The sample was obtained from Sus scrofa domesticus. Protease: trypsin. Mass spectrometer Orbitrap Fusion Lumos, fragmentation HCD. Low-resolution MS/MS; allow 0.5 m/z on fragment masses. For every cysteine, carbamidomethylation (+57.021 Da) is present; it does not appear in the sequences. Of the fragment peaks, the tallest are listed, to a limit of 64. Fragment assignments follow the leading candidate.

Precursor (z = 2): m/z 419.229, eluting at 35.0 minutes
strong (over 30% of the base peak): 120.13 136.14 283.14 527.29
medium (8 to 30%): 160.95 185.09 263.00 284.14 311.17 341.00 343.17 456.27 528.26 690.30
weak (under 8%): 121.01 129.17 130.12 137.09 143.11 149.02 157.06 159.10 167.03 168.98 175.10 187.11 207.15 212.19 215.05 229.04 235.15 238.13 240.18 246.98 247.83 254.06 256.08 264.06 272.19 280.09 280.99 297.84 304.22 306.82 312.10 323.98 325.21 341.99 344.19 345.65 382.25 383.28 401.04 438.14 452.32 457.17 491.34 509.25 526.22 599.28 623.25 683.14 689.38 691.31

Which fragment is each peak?
- y1 +R[Label:13C(6)15N(4)], 185.09
- y2 +A, 256.08
- y3 +S, 343.17
- y4 +L, 456.27
- y5 +A, 527.29
- y6 +Y, 690.30
- y6^2, 345.65
- b2 +FY, 311.17
- b3 +A, 382.25
- y2-H2O, 238.13
- y3-H2O, 325.21
- y5-H2O, 509.25
- a2, 283.14
- Y immonium, 136.14
- y4 iso1, 457.17
- y5 iso1, 528.26
- y6 iso1, 691.31

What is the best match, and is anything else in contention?
FYALSAR[Label:13C(6)15N(4)], probability 0.99